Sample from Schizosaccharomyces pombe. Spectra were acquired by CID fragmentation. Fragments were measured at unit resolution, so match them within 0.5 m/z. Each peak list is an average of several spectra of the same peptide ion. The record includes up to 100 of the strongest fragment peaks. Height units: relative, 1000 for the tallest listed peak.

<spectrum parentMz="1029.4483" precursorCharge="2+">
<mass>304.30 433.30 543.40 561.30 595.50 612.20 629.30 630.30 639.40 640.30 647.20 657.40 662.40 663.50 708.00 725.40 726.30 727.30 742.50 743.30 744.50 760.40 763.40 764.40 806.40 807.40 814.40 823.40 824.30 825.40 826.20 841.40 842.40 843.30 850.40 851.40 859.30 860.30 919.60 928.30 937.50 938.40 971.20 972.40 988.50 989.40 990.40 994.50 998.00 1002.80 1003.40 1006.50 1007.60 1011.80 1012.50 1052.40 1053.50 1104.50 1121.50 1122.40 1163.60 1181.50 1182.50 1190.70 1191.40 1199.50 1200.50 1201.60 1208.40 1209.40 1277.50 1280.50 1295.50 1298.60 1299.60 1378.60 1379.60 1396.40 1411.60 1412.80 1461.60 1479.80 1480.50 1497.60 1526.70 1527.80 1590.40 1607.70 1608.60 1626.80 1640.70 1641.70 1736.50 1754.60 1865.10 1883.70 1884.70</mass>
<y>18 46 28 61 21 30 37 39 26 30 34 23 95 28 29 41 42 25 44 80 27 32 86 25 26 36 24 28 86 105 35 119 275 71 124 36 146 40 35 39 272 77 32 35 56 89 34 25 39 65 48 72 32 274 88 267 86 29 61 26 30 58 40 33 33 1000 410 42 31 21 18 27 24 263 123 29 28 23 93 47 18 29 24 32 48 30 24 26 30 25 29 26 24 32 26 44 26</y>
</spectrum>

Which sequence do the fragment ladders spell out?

The precursor ion (m/z 1029.4483, charge 2+) has a neutral mass of 2056.882 Da.

y-ion ladder, read starting at the C-terminus, from H2O plus a proton (19.018):
y2 304.30: +285.28 = a gap that fits E + R, or V + W (order open)
y3 433.30: +129.00 = E
y4 561.30: +128.00 = K/Q
y5 662.40: +101.10 = T
y6 763.40: +101.00 = T
y7 850.40: +87.00 = S
y8 937.50: +87.10 = S
y9 1052.40: +114.90 = D
y10 1199.50: +147.10 = F
y11 1298.60: +99.10 = V
y12 1411.60: +113.00 = L/I
y13 1526.70: +115.10 = D
y14 1640.70: +114.00 = N
Taking the last y ion from MH+ leaves 417.19 = a gap that this step does not resolve

b series, N-terminal end first, starting from the mass of a proton (1.007):
b 647.20: +646.19 = a gap that this step does not resolve
b 760.40: +113.20 = L/I
b 859.30: +98.90 = V
b 1006.50: +147.20 = F
b 1121.50: +115.00 = D
b 1208.40: +86.90 = S
b 1295.50: +87.10 = S
b 1497.60: +202.10 = a gap that fits A + M, or C + V, or D + S, or T + T (order open)
b 1754.60: +257.00 = a gap that fits A + W, or E + K/Q, or R + T (order open)
b 1883.70: +129.10 = E
MH+ less water exceeds the last b ion by 156.18, corresponding to R

Combined: [417.19 Da]NDLVFDSSTT(K/Q)EER. These steps give only the mass of each gap. Each L may be isoleucine.

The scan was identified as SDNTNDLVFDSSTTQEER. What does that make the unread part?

- SDNT: calculated 417.150, observed 417.19
Calculated mass 2056.882 Da; observed 2056.882 Da.

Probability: 99%
Interpreted peaks:
304.30: y2
433.30: y3
561.30: y4
629.30: b6-H2O
630.30: b6-NH3
647.20: b6
662.40: y5
663.50: y5 M+1
743.30: b7-NH3
760.40: b7
763.40: y6
764.40: y6 M+1
841.40: b8-H2O
842.40: b8-NH3
843.30: b8-NH3 M+1
850.40: y7
851.40: y7 M+1
859.30: b8
860.30: b8 M+1
937.50: y8
938.40: y8 M+1
988.50: b9-H2O
989.40: b9-NH3
990.40: b9-NH3 M+1
1006.50: b9
1007.60: b9 M+1
1052.40: y9
1053.50: y9 M+1
1104.50: b10-NH3
1121.50: b10
1122.40: b10 M+1
1181.50: y10-H2O
1191.40: b11-NH3
1199.50: y10
1200.50: y10 M+1
1208.40: b11
1209.40: b11 M+1
1277.50: b12-H2O
1280.50: y11-H2O
1295.50: b12
1298.60: y11
1299.60: y11 M+1
1378.60: b13-H2O
1411.60: y12
1497.60: b14
1526.70: y13
1527.80: y13 M+1
1607.70: b15-H2O
1608.60: b15-NH3
1640.70: y14
1641.70: y14 M+1
1754.60: b16
1883.70: b17
1884.70: b17 M+1